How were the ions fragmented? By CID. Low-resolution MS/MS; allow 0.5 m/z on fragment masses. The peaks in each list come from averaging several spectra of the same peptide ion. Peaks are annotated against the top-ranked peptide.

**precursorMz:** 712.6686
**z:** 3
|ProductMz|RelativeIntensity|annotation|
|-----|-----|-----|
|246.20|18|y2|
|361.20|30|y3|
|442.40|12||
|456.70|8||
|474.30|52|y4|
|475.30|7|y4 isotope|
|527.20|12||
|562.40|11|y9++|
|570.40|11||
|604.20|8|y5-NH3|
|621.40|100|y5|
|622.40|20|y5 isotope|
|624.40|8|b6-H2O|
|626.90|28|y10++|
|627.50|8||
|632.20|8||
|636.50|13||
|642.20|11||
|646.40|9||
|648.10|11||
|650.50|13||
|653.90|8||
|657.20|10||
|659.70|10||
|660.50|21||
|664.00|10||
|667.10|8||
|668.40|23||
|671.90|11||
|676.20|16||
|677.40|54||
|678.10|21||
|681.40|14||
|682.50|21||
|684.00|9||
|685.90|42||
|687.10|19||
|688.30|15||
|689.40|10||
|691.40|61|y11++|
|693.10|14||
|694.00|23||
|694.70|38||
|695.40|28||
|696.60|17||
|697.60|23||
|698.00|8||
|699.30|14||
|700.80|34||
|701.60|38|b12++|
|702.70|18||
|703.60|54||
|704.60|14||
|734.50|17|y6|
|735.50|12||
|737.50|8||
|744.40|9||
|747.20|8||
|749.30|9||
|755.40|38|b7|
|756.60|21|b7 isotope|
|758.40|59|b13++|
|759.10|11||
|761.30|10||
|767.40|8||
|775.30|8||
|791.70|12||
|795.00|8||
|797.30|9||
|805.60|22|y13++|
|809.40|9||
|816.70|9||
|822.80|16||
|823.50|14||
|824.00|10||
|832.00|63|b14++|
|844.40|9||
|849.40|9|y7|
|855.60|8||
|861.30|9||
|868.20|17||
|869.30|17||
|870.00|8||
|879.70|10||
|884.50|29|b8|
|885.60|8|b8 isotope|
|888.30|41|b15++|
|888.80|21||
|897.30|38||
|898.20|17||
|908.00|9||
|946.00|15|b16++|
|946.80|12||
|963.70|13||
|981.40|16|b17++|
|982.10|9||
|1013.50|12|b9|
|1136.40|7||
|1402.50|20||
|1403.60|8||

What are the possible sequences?
EIGVQDIEEC[Carbamidomethyl]NDLFLDAR
Conf.: confident

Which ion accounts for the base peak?
The ion y5 accounts for m/z 621.40: the last 5 residues (FLDAR), charge 1+.

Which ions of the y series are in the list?
y2, y3, y4, y5, y6, y7, y9, y10, y11 and y13.

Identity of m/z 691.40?
That peak, m/z 691.40, is y11++: the last 11 residues (EECNDLFLDAR), charge 2+.